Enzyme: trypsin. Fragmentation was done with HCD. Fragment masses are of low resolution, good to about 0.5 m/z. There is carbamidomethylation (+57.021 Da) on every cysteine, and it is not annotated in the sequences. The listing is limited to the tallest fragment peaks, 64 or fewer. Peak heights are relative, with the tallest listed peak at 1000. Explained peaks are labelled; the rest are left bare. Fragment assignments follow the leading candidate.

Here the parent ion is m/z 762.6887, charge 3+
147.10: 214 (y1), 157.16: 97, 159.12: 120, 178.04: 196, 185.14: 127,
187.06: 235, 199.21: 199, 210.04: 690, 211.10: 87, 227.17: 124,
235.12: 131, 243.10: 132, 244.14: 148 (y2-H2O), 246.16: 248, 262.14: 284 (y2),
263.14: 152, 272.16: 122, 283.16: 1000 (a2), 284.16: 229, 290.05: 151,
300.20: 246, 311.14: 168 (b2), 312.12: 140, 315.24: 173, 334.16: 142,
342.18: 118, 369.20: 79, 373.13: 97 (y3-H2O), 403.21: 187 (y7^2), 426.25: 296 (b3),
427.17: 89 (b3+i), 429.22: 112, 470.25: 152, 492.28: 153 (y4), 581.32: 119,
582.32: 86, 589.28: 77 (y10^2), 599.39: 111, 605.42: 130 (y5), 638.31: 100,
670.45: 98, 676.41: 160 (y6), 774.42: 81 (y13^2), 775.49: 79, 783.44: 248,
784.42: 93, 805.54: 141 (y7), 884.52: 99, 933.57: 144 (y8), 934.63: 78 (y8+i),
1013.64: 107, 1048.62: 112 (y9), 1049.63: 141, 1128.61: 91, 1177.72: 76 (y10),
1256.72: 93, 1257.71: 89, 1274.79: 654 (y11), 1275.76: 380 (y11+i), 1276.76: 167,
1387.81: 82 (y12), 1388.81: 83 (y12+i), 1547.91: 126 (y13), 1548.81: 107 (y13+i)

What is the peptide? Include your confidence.
YFDALECLPEDKEALTEDK
Confidence: 0.99

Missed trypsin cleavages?
Yes, 1: after K12.

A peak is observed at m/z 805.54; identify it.
The signal at m/z 805.54 is annotated y7: the last 7 residues (EALTEDK), charge 1+.